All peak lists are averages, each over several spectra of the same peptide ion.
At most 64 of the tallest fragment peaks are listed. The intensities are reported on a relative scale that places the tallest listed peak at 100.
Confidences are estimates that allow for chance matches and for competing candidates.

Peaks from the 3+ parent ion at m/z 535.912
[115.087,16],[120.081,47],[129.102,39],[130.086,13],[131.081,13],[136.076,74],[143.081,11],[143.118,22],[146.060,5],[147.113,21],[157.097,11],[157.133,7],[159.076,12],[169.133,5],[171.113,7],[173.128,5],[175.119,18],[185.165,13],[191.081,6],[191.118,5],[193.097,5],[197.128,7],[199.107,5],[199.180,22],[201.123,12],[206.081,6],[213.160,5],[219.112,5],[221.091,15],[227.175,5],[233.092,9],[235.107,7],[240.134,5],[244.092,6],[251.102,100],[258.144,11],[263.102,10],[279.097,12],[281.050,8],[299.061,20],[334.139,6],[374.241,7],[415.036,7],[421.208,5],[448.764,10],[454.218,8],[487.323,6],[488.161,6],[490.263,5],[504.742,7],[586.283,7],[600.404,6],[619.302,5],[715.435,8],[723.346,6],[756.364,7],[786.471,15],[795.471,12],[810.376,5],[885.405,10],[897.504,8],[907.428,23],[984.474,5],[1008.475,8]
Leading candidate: DYYGVTPSHYFEK [0.99]
Modifications: none
Elemental formula: C76H100N16O23
Monoisotopic mass: 1604.7147 Da
Matched intensity: 55%
Protein match: HTH-type transcriptional regulator AppY (appY, P05052)
Peaks accounted for:
[115.087,16] "?",[120.081,47] "imm F",[129.102,39] "y1-H2O",[130.086,13] "y1-NH3",[131.081,13] "?",[136.076,74] "imm Y",[143.081,11] "?",[143.118,22] "?",[146.060,5] "?",[147.113,21] "y1",[157.097,11] "GV internal",[157.133,7] "?",[159.076,12] "?",[169.133,5] "?",[171.113,7] "TP-CO internal",[173.128,5] "VT-CO internal",[175.119,18] "?",[185.165,13] "?",[191.081,6] "?",[191.118,5] "?",[193.097,5] "YG-CO internal",[197.128,7] "?",[199.107,5] "TP internal",[199.180,22] "?",[201.123,12] "VT internal",[206.081,6] "?",[213.160,5] "?",[219.112,5] "?",[221.091,15] "YG internal",[227.175,5] "?",[233.092,9] "?",[235.107,7] "?",[240.134,5] "?",[244.092,6] "?",[251.102,100] "a2",[258.144,11] "y2-H2O",[263.102,10] "?",[279.097,12] "b2",[281.050,8] "?",[299.061,20] "?",[334.139,6] "?",[374.241,7] "?",[415.036,7] "?",[421.208,5] "YGVT internal",[448.764,10] "?",[454.218,8] "y7(2+)",[487.323,6] "?",[488.161,6] "?",[490.263,5] "?",[504.742,7] "y8(2+)",[586.283,7] "y4",[600.404,6] "?",[619.302,5] "?",[715.435,8] "?",[723.346,6] "y5",[756.364,7] "?",[786.471,15] "?",[795.471,12] "?",[810.376,5] "y6",[885.405,10] "?",[897.504,8] "?",[907.428,23] "y7",[984.474,5] "?",[1008.475,8] "y8"

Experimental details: The sample was taken from Escherichia coli. Spectra were acquired by HCD fragmentation.